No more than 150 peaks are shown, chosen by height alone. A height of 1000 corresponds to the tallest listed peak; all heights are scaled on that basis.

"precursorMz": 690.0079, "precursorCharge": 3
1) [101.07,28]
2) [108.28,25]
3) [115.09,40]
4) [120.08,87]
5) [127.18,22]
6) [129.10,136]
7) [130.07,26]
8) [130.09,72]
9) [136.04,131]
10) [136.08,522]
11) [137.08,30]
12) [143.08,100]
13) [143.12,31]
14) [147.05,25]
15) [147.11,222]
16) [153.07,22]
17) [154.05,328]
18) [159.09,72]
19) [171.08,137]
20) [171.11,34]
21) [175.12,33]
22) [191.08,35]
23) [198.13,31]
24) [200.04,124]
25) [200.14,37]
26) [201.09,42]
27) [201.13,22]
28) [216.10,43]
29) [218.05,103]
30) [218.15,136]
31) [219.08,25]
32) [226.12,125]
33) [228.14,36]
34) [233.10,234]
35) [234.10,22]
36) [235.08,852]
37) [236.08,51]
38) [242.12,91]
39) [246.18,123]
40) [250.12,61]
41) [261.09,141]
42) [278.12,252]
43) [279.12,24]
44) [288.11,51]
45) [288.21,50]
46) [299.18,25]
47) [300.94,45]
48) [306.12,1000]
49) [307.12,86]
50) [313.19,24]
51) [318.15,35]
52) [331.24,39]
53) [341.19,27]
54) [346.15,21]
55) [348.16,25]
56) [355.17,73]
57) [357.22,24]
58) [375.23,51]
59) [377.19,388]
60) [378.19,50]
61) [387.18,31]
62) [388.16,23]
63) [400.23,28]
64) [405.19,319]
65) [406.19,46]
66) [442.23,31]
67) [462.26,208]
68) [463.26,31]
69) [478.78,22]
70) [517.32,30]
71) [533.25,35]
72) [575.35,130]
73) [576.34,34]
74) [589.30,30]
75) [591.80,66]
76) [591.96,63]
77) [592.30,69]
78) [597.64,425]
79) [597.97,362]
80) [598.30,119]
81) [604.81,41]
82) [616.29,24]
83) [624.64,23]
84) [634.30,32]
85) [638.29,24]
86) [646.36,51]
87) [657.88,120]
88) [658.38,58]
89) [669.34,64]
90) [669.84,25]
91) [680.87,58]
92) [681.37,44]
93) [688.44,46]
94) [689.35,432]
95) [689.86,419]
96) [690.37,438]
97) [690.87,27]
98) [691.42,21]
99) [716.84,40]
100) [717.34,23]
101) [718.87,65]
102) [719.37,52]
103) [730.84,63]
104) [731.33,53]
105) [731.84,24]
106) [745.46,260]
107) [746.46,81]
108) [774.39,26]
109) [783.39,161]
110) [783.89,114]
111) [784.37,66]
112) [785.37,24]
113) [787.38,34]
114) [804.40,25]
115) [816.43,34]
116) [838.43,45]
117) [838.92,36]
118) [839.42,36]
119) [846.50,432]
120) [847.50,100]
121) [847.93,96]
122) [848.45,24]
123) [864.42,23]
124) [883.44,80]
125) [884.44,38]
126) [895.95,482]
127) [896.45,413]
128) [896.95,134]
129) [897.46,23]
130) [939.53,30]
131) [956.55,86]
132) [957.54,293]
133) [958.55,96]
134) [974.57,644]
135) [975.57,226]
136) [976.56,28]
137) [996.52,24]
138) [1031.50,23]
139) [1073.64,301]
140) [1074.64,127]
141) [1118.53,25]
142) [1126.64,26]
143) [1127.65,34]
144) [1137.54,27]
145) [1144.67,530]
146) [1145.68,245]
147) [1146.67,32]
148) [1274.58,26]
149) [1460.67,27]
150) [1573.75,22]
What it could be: {"YNPQEVEAGRYDEWIAK": "99%"}
Modified residues: none; Formula: C93H134N24O30; Intensity explained: 27%; Cleavages seen: 10 of 16; Source protein: Valine--tRNA ligase (valS, A0AAW8RCY7); Location: 11-27; Neutral mass: 2067.002 Da; Order not fixed by the main ion series: Y1-N2, P3-Q4, A8-D12
Marked peaks: {"147.11": "y1+", "218.15": "y2+", "331.24": "y3+", "517.32": "y4+", "646.36": "y5+", "604.81": "y10++", "669.34": "y11++", "718.87": "y12++", "783.39": "y13++", "895.95": "y15++", "597.64": "y15+++", "278.12": "b2+", "129.10": "y1-H2O+", "130.09": "y1-NH3+", "200.14": "y2-H2O+", "201.13": "y2-NH3+", "774.39": "y13-H2O++", "838.92": "y14-NH3++", "261.09": "b2-NH3+", "250.12": "a2+", "101.07": "imm Q", "136.08": "imm Y", "159.09": "imm W", "137.08": "imm Y M+1", "279.12": "b2+ M+1", "597.97": "y15+++ M+1", "598.30": "y15+++ M+2", "669.84": "y11++ M+1", "719.37": "y12++ M+1", "783.89": "y13++ M+1", "839.42": "y14-NH3++ M+1", "896.45": "y15++ M+1", "896.95": "y15++ M+2", "897.46": "y15++ M+3"}
Likely co-fragmented peptide: SM[Oxidation]AVQTGLLSEVK [z=2] - b2+ 235.08, y2+ 246.18, b3+ 306.12, y3+ 375.23, b4+ 405.19, y4+ 462.26, b5+ 533.25, y5+ 575.35, b6+ 634.30, y7+ 745.46, y8+ 846.50, y9+ 974.57, y10+ 1073.64, y11+ 1144.67

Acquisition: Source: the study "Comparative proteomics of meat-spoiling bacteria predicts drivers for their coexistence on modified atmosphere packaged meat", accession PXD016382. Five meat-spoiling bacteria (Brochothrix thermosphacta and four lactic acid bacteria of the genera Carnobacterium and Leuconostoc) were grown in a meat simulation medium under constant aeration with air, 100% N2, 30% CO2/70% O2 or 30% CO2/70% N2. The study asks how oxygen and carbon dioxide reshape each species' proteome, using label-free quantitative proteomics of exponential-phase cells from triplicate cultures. Experimental condition: material: bacterial cells; medium: meat simulation medium; time: exponential growth phase. For digestion, trypsin was used. Spectra from Q Exactive HF-X, fragmentation method HCD.